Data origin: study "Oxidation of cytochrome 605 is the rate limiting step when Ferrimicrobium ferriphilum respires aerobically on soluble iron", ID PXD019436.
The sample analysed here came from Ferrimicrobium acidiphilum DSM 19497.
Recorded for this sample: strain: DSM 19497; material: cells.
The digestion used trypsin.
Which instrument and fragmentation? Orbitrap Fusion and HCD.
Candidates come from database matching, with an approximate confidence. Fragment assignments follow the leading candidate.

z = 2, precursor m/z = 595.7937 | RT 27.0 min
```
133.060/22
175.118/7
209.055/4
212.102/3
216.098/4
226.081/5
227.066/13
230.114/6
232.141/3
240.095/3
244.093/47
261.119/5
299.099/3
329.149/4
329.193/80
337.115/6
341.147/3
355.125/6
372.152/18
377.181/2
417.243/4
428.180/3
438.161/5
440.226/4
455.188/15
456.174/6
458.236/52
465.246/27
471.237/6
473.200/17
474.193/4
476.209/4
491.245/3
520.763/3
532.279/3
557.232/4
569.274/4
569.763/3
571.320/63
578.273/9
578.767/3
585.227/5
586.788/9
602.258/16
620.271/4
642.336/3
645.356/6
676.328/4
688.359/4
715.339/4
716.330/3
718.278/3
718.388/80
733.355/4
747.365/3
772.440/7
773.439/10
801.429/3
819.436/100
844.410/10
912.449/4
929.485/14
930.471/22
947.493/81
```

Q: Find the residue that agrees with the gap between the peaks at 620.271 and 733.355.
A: The gap equals 113.084 and corresponds to leucine or isoleucine (L/I), which has a residue mass of 113.084.

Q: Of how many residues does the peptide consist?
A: Number of residues: 10.

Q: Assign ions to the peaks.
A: [(175.12, "y1"), (232.14, "y2"), (329.19, "y3"), (458.24, "y4"), (571.32, "y5"), (718.39, "y6"), (819.44, "y7"), (947.49, "y8"), (244.09, "b2"), (372.15, "b3"), (473.20, "b4"), (620.27, "b5"), (733.36, "b6"), (440.23, "y4-H2O"), (801.43, "y7-H2O"), (929.49, "y8-H2O"), (930.47, "y8-NH3"), (465.25, "y8-H2O++"), (226.08, "b2-H2O"), (227.07, "b2-NH3"), (355.13, "b3-NH3"), (455.19, "b4-H2O"), (456.17, "b4-NH3"), (602.26, "b5-H2O"), (715.34, "b6-H2O"), (716.33, "b6-NH3"), (216.10, "a2"), (586.79, "precursor-H2O++"), (212.10, "internal QT-H2O"), (230.11, "internal QT"), (377.18, "internal QTF")]

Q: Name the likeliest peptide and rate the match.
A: {"DQQTFIEPGR": 0.99}

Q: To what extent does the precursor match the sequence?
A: Taking 595.7937 as the calculated m/z, the error equals +0.1 ppm.